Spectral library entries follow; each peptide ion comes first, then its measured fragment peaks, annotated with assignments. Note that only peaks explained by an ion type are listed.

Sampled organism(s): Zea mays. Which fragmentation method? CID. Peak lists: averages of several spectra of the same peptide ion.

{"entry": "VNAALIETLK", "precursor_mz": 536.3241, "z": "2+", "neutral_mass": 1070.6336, "ms2": [
  {"x": 214.114, "rel": 0.11, "ion": "b(2)"},
  {"x": 260.191, "rel": 0.04, "ion": "y(2)"},
  {"x": 285.150, "rel": 0.14, "ion": "b(3)"},
  {"x": 339.160, "rel": 0.09, "ion": "b(4)-NH3"},
  {"x": 356.185, "rel": 0.06, "ion": "b(4)"},
  {"x": 361.237, "rel": 0.16, "ion": "y(3)"},
  {"x": 370.202, "rel": 0.09, "ion": "internal NAAL"},
  {"x": 452.242, "rel": 0.04, "ion": "b(5)-NH3"},
  {"x": 469.267, "rel": 0.04, "ion": "b(5)"},
  {"x": 472.269, "rel": 0.09, "ion": "y(4)-H2O"},
  {"x": 490.279, "rel": 0.33, "ion": "y(4)"},
  {"x": 585.349, "rel": 0.04, "ion": "y(5)-H2O"},
  {"x": 603.361, "rel": 0.71, "ion": "y(5)"},
  {"x": 698.434, "rel": 0.04, "ion": "y(6)-H2O"},
  {"x": 716.444, "rel": 0.97, "ion": "y(6)"},
  {"x": 769.471, "rel": 0.04, "ion": "y(7)-H2O"},
  {"x": 787.480, "rel": 0.83, "ion": "y(7)"},
  {"x": 840.505, "rel": 0.05, "ion": "y(8)-H2O"},
  {"x": 858.517, "rel": 1.00, "ion": "y(8)"},
  {"x": 955.533, "rel": 0.13, "ion": "y(9)-NH3"},
  {"x": 972.558, "rel": 0.57, "ion": "y(9)"}
]}
Match confidence: 0.99

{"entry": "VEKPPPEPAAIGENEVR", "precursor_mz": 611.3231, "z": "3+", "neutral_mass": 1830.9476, "ms2": [
  {"x": 408.708, "rel": 0.12, "ion": "y(7)^2"},
  {"x": 437.729, "rel": 0.08, "ion": "b(8)^2"},
  {"x": 438.237, "rel": 0.05, "ion": "b(8)^2 isotope"},
  {"x": 508.765, "rel": 0.08, "ion": "b(10)^2"},
  {"x": 517.268, "rel": 0.09, "ion": "y(4)"},
  {"x": 519.260, "rel": 0.05, "ion": "y(10)-H2O^2"},
  {"x": 528.269, "rel": 0.26, "ion": "y(10)^2"},
  {"x": 551.311, "rel": 0.06, "ion": "b(5)"},
  {"x": 641.320, "rel": 0.04, "ion": "y(12)^2"},
  {"x": 646.303, "rel": 0.11, "ion": "y(5)"},
  {"x": 689.846, "rel": 0.05, "ion": "y(13)^2"},
  {"x": 690.338, "rel": 0.05, "ion": "y(13)^2 isotope"},
  {"x": 703.326, "rel": 1.00, "ion": "y(6)"},
  {"x": 738.368, "rel": 0.16, "ion": "y(14)^2"},
  {"x": 759.396, "rel": 0.04, "ion": "b(7)-H2O"},
  {"x": 777.405, "rel": 0.35, "ion": "b(7)"},
  {"x": 802.404, "rel": 0.02, "ion": "y(15)^2"},
  {"x": 816.408, "rel": 0.30, "ion": "y(7)"},
  {"x": 866.935, "rel": 0.05, "ion": "y(16)^2"},
  {"x": 887.446, "rel": 0.31, "ion": "y(8)"},
  {"x": 945.487, "rel": 0.08, "ion": "b(9)"},
  {"x": 958.484, "rel": 0.11, "ion": "y(9)"},
  {"x": 998.510, "rel": 0.04, "ion": "b(10)-H2O"},
  {"x": 1016.529, "rel": 0.16, "ion": "b(10)"},
  {"x": 1055.537, "rel": 0.12, "ion": "y(10)"}
]}
Match confidence: 0.99

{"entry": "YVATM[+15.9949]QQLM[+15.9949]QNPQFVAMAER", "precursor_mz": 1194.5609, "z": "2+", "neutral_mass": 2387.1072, "ms2": [
  {"x": 375.194, "rel": 0.21, "ion": "y(3)"},
  {"x": 577.269, "rel": 1.00, "ion": "y(5)"},
  {"x": 676.324, "rel": 0.39, "ion": "y(6)"},
  {"x": 692.294, "rel": 0.19, "ion": "b(6)-H2O"},
  {"x": 710.309, "rel": 0.12, "ion": "b(6)"},
  {"x": 805.408, "rel": 0.26, "ion": "y(7)-H2O"},
  {"x": 821.368, "rel": 0.15, "ion": "b(7)-NH3"},
  {"x": 823.408, "rel": 0.24, "ion": "y(7)"},
  {"x": 838.388, "rel": 0.17, "ion": "b(7)"},
  {"x": 1027.955, "rel": 0.17, "ion": "y(17)^2"},
  {"x": 1048.511, "rel": 0.95, "ion": "y(9)"},
  {"x": 1098.474, "rel": 0.22, "ion": "b(9)"},
  {"x": 1162.563, "rel": 0.19, "ion": "y(10)"},
  {"x": 1163.548, "rel": 0.20, "ion": "y(10) isotope"},
  {"x": 1186.035, "rel": 0.40, "ion": "prec-NH3^2"},
  {"x": 1340.578, "rel": 0.15, "ion": "b(11)"},
  {"x": 1341.597, "rel": 0.19, "ion": "b(11) isotope"},
  {"x": 1437.645, "rel": 0.13, "ion": "b(12)"}
]}
Match confidence: 0.99

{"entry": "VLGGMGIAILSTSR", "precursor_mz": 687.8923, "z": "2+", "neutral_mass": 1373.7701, "ms2": [
  {"x": 213.156, "rel": 0.06, "ion": "b(2)"},
  {"x": 327.197, "rel": 0.08, "ion": "b(4)"},
  {"x": 450.223, "rel": 0.20, "ion": "y(4)"},
  {"x": 487.262, "rel": 0.07, "ion": "a(6)"},
  {"x": 515.256, "rel": 0.13, "ion": "b(6)"},
  {"x": 563.306, "rel": 0.37, "ion": "y(5)"},
  {"x": 600.345, "rel": 0.10, "ion": "a(7)"},
  {"x": 628.338, "rel": 0.11, "ion": "b(7)"},
  {"x": 638.349, "rel": 0.09, "ion": "y(13)^2"},
  {"x": 671.382, "rel": 0.05, "ion": "a(8)"},
  {"x": 676.388, "rel": 0.39, "ion": "y(6)"},
  {"x": 678.875, "rel": 0.09, "ion": "prec-H2O^2"},
  {"x": 699.376, "rel": 0.11, "ion": "b(8)"},
  {"x": 747.425, "rel": 1.00, "ion": "y(7)"},
  {"x": 812.458, "rel": 0.05, "ion": "b(9)"},
  {"x": 860.508, "rel": 0.22, "ion": "y(8)"},
  {"x": 917.530, "rel": 0.73, "ion": "y(9)"},
  {"x": 1048.571, "rel": 0.15, "ion": "y(10)"},
  {"x": 1105.590, "rel": 0.12, "ion": "y(11)"},
  {"x": 1162.609, "rel": 0.60, "ion": "y(12)"},
  {"x": 1275.691, "rel": 0.04, "ion": "y(13)"}
]}
Match confidence: 0.99